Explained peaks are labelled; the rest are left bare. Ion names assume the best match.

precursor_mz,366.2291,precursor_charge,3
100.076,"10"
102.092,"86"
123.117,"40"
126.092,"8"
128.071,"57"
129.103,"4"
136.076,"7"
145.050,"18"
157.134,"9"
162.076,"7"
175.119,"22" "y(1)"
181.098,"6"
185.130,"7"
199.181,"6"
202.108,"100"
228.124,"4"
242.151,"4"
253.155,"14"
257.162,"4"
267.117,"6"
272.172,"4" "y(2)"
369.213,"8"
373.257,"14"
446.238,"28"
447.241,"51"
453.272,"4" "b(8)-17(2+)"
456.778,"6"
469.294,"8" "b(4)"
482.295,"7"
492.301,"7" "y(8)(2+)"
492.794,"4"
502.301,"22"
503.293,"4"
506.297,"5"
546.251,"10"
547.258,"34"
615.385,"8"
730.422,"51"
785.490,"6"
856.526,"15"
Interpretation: LEILKDIPR
Assignment confidence: fairly confident
Mods: none
Molecular formula: C50H89N13O14
Calculated monoisotopic mass: 1095.6652 Da
Intensity explained: 6%
Cleavages seen: 4 of 8
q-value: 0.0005
Source protein: Threonine--tRNA ligase 2 (thrZ, P18256)
Protein positions: 160-168
Protein's organism: Bacillus subtilis
Stretches of unproven order: E2-L4, K5-I7

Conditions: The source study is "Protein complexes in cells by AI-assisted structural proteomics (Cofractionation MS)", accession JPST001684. Biological source: Bacillus subtilis subsp. subtilis str. 168. The sample: strain: 168. Peptides were produced with trypsin as the protease. The instrument in this experiment was Q Exactive.